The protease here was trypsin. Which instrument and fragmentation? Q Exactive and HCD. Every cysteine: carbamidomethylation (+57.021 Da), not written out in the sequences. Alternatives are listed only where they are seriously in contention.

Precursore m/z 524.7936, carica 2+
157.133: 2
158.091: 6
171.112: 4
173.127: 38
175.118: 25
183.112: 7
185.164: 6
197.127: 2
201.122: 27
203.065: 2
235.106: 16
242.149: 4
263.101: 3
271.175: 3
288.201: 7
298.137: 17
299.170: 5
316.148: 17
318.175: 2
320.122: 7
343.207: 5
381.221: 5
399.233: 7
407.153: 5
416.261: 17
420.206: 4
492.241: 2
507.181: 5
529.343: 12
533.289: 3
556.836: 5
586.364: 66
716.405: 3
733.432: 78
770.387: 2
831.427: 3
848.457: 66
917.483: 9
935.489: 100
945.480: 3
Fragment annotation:
175.118: y1+ +R
288.201: y2+ +L
416.261: y3+ +Q
529.343: y4+ +I
586.364: y5+ +G
733.432: y6+ +F
848.457: y7+ +D
935.489: y8+ +S
201.122: b2+ +LS
316.148: b3+ +D
158.091: y1-NH3+
271.175: y2-NH3+
399.233: y3-NH3+
716.405: y6-NH3+
831.427: y7-NH3+
917.483: y8-H2O+
183.112: b2-H2O+
298.137: b3-H2O+
173.127: a2+
171.112: internal-GI
203.065: internal-SD
235.106: internal-DF-CO
242.149: internal-IQ
263.101: internal-DF
299.170: internal-GIQ
320.122: internal-DFG
407.153: internal-SDFG
Suggested sequence: LSDFGIQLR - very strong
Monoisotopic mass: 1047.5713 Da; Precursor error: +1.3 ppm